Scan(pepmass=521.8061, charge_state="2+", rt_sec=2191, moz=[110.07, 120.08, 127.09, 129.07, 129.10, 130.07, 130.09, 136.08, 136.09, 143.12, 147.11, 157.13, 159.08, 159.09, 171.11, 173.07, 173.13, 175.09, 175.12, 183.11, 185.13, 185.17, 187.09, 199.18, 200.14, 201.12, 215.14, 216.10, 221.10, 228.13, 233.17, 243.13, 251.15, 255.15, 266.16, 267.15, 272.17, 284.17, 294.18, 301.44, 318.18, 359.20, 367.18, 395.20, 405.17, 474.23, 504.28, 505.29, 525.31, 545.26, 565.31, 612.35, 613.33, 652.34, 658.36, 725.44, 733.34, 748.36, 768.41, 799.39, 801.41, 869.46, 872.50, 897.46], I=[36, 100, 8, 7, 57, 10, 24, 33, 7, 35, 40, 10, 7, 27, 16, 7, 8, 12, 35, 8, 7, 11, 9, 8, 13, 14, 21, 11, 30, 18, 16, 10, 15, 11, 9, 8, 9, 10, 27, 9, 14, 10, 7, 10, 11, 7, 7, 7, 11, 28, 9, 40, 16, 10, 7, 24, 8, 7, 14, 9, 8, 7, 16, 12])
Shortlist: {"GLFLSAVAHK": "99%"}
PTMs: none
Molecular formula: C49H79N13O12
Monoisotopic mass: 1041.5971 Da
Precursor error: +0.5 ppm
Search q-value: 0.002
From protein: Leukocyte elastase inhibitor isoform X1 (serpinb1, A0AC58I2K6)
Position in protein: 313-322
Observed mass: 1041.598 Da
Termini: one end was not made by the enzyme
Order taken from the database: G1-L2, A6-A8
Fragment annotation:
- 147.11: y1
- 284.17: y2
- 525.31: y5
- 612.35: y6
- 725.44: y7
- 872.50: y8
- 171.11: b2
- 318.18: b3
- 129.10: y1-H2O
- 130.09: y1-NH3
- 266.16: y2-H2O
- 267.15: y2-NH3
- 143.12: a2
- 110.07: H immonium
- 120.08: F immonium

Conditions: Sample species: Danio rerio. Recorded for this sample: material: gastrointestinal tract. Proteins were proteolysed with trypsin. Spectra were acquired by HCD fragmentation; the instrument was Q Exactive HF.